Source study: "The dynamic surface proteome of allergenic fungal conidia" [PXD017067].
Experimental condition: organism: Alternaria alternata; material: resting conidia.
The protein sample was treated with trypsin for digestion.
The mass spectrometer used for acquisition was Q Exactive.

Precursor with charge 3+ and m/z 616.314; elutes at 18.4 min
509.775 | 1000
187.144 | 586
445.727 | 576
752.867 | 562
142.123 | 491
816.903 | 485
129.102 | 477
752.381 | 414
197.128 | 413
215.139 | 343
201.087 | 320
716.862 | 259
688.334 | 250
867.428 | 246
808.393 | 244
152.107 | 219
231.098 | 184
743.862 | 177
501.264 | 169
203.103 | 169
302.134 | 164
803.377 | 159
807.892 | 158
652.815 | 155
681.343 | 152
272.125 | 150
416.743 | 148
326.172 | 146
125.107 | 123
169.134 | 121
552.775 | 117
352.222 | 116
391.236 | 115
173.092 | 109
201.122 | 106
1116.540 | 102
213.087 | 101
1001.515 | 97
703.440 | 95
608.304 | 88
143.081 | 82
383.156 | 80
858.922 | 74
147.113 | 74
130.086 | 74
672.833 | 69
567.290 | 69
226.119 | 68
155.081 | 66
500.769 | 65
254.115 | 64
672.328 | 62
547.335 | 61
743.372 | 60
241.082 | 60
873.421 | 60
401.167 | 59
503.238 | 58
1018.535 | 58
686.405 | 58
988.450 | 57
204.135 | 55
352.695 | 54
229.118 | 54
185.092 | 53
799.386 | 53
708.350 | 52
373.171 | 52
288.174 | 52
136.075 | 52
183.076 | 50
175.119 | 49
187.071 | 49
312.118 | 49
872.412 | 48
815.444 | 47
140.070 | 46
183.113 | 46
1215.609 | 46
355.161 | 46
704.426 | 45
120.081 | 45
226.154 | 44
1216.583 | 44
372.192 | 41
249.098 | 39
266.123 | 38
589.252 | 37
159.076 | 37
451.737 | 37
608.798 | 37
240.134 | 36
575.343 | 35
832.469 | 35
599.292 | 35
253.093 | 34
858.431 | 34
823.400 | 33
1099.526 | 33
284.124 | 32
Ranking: {"LTEAAEVDGEERRPFK": "99%"}
Modifications: none
Bonds covered: 12 of 15
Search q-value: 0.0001
Protein match: 60S ribosomal protein (AA0117_g7267, A0A177DFZ5)
Observed mass: 1845.920 Da
Specificity: one end was not made by the enzyme
Explained peaks: 120.081 imm F | 129.102 y1-H2O | 130.086 y1-NH3 | 143.081 internal-AA | 147.113 y1 | 159.076 internal-GE-CO | 173.092 internal-EA-CO | 183.076 internal-EA-H2O | 187.071 internal-GE | 187.144 a2 | 197.128 b2-H2O | 201.087 internal-EA | 201.122 internal-EV-CO | 203.103 internal-TE-CO | 213.087 internal-TE-H2O | 215.139 b2 | 229.118 internal-EV | 231.098 internal-TE | 254.115 internal-EAA-H2O | 272.125 internal-EAA | 284.124 internal-TEA-H2O | 302.134 internal-TEA | 326.172 b3-H2O | 352.222 y5++ | 373.171 internal-TEAA | 391.236 y3 | 401.167 internal-EAAE | 416.743 y6++ | 500.769 y8-H2O++ | 501.264 y8-NH3++ | 509.775 y8++ | 547.335 y4 | 567.290 y9++ | 608.304 y10-NH3++ | 672.833 y11-NH3++ | 681.343 y11++ | 686.405 y5-NH3 | 703.440 y5 | 708.350 y12-NH3++ | 716.862 y12++ | 743.372 y13-H2O++ | 743.862 y13-NH3++ | 752.381 y13++ | 807.892 y14-H2O++ | 808.393 y14-NH3++ | 815.444 y6-NH3 | 816.903 y14++ | 867.428 y15++ | 1001.515 y8-NH3 | 1018.535 y8 | 1116.540 y9-NH3 | 1215.609 y10-NH3